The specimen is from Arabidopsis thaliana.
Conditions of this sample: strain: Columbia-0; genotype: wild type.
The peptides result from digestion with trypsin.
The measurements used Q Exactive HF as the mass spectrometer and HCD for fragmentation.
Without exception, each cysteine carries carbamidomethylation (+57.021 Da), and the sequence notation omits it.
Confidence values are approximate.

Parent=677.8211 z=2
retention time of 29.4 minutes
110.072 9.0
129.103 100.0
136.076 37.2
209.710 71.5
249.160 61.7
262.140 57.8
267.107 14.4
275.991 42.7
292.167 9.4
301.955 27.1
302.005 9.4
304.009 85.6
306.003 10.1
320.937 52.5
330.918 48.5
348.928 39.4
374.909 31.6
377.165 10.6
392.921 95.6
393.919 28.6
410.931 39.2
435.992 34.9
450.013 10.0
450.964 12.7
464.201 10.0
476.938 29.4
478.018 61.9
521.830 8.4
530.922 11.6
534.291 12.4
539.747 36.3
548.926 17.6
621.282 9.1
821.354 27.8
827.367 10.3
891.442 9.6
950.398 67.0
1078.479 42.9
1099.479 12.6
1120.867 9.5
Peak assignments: 129.103 is y1-H2O | 136.076 is Imm-Y | 249.160 is a2 | 262.140 is y2 | 377.165 is y3 | 464.201 is y4 | 534.291 is b4 | 539.747 is y9++ | 621.282 is y10++ | 821.354 is y7 | 891.442 is b7 | 950.398 is y8 | 1078.479 is y9
Peptide matches:
- LYKEEEVSDDK - 99%
PTMs: none; Molecular formula: C58H91N13O24; Intensity explained: 37%; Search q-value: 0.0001